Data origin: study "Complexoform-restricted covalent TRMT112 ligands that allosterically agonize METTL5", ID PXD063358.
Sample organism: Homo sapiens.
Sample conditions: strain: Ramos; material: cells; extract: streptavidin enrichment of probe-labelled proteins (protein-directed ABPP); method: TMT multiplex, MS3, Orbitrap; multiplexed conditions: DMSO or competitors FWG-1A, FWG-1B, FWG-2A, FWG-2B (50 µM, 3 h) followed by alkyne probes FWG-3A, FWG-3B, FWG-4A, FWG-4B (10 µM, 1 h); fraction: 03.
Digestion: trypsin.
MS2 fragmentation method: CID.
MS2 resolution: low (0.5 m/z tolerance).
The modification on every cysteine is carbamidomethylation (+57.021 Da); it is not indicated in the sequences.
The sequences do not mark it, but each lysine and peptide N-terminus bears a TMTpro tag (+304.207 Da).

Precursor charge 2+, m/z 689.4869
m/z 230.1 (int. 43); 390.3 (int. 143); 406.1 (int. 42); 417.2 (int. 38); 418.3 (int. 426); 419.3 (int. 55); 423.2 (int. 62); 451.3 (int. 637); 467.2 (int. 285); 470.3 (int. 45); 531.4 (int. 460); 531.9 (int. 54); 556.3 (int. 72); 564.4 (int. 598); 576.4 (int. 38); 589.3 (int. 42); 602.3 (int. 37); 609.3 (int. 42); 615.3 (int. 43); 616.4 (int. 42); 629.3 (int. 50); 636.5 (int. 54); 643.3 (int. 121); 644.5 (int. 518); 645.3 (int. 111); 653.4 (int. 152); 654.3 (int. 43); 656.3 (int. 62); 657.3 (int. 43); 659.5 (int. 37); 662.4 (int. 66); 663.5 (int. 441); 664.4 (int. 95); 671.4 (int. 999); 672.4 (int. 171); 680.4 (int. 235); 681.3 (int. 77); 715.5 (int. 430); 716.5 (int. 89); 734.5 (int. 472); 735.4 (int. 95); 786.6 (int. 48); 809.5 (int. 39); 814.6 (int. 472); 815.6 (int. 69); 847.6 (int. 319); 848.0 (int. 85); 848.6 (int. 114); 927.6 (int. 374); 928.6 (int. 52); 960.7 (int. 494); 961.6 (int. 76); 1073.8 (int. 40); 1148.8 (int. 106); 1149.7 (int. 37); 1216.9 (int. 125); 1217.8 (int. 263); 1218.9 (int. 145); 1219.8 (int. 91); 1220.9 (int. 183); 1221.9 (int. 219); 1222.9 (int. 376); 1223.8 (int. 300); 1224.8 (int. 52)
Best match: ILIAVLK (toss-up); LLLAVLK (toss-up)
Leucine and isoleucine cannot be told apart here.
Peaks accounted for, assuming the first:
- 390.3: a1
- 418.3: b1
- 419.3: b1 M+1
- 451.3: y1
- 531.4: b2
- 564.4: y2
- 644.5: b3
- 645.3: b3 M+1
- 663.5: y3
- 664.4: y3 M+1
- 680.4: p-H2O 2+
- 715.5: b4
- 716.5: b4 M+1
- 734.5: y4
- 735.4: y4 M+1
- 786.6: a5
- 814.6: b5
- 815.6: b5 M+1
- 847.6: y5
- 927.6: b6
- 928.6: b6 M+1
- 960.7: y6
- 961.6: y6 M+1